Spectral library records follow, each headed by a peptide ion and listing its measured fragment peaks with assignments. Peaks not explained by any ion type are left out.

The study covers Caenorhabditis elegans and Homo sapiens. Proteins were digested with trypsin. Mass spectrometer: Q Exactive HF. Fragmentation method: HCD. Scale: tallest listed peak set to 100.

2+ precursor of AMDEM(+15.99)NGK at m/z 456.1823
84.044 -- 3 imm E-H2O
84.081 -- 30 imm K-NH3
88.039 -- 3 imm D
101.107 -- 3 imm K
102.055 -- 6 imm E
104.053 -- 23 imm M
129.102 -- 26 y_1-H2O
130.086 -- 10 y_1-NH3
147.112 -- 16 y_1
175.090 -- 100 a_2
203.084 -- 16 b_2
204.133 -- 9 y_2
301.147 -- 2 y_3-NH3
318.115 -- 2 b_3
318.176 -- 10 y_3
392.110 -- 2 internal DEM(+15.99)
401.214 -- 5 y_4-CH4SO
465.212 -- 7 y_4
530.255 -- 5 y_5-CH4SO
576.244 -- 4 y_5-H2O
594.253 -- 5 y_5
645.283 -- 20 y_6-CH4SO
709.280 -- 18 y_6
Conf.: near certain

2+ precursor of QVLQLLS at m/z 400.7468
60.044 -- 7 imm S
72.081 -- 3 imm V
84.044 -- 3 imm Q-NH3
86.096 -- 100 imm L/I
101.071 -- 4 a_1
106.050 -- 15 y_1
200.139 -- 4 a_2
201.123 -- 4 y_2-H2O
219.133 -- 2 y_2
228.133 -- 5 b_2
242.149 -- 10 internal LQ
314.206 -- 2 y_3-H2O
324.191 -- 3 b_3-NH3
341.220 -- 7 b_3
469.275 -- 5 b_4
Conf.: near certain

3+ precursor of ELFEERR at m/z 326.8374
84.044 -- 40 imm E-H2O
86.096 -- 100 imm L/I
102.055 -- 14 a_1
112.087 -- 11 imm R-NH3
120.080 -- 96 imm F
157.108 -- 2 y_1-H2O
158.092 -- 5 y_1-NH3
175.119 -- 83 y_1
215.139 -- 8 a_2
225.122 -- 4 b_2-H2O
295.155 -- 4 y_4++
368.687 -- 6 y_5++
443.234 -- 6 y_3-NH3
572.278 -- 6 y_4-NH3
Conf.: very likely